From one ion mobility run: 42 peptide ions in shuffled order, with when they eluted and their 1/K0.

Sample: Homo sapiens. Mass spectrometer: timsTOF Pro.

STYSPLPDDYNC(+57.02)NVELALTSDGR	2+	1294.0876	75.6	1.329
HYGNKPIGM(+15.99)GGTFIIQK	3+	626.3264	36.7	0.905
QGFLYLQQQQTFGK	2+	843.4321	63.2	1.104
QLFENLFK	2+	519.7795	71.2	0.885
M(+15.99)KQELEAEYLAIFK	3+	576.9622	70.5	0.875
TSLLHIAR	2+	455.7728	32.9	0.843
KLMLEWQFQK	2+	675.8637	59.0	0.982
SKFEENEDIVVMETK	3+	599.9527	47.4	0.870
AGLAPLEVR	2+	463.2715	46.0	0.824
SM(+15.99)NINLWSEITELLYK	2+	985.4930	108.8	1.192
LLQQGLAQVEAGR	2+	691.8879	48.2	0.979
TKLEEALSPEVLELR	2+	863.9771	68.4	1.122
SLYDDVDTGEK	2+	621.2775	38.7	0.917
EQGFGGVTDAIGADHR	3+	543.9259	45.6	0.865
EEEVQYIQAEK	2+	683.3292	36.5	0.962
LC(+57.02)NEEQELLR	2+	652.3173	42.5	0.959
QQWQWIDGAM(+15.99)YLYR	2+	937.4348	80.7	1.124
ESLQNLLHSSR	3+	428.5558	43.6	0.780
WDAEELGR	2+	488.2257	40.8	0.818
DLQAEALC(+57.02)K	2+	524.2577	36.7	0.860
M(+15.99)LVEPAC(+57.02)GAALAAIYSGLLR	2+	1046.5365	100.1	1.224
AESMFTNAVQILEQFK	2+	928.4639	104.1	1.149
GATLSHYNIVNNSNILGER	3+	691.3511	55.6	0.872
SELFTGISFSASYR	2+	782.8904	74.7	1.050
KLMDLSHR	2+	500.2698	19.9	0.838
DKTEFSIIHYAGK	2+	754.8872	45.2	1.015
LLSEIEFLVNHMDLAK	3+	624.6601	98.4	0.905
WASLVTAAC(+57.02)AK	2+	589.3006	47.9	0.915
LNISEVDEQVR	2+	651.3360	48.4	0.945
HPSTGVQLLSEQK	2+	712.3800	33.1	0.997
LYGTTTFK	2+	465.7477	34.4	0.819
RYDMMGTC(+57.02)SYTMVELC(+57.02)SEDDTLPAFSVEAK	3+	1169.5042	86.4	1.104
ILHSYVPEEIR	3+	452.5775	43.0	0.799
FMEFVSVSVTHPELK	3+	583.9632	69.0	0.908
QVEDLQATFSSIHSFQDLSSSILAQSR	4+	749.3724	95.9	1.020
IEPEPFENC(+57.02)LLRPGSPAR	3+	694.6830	60.6	0.902
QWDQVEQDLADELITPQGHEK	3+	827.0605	79.6	1.034
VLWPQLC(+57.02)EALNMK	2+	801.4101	85.9	1.085
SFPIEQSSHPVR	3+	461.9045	32.2	0.792
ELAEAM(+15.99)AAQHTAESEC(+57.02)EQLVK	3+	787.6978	51.3	1.030
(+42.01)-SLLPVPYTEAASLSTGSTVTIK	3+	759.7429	99.6	1.050
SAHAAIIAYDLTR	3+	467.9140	47.0	0.774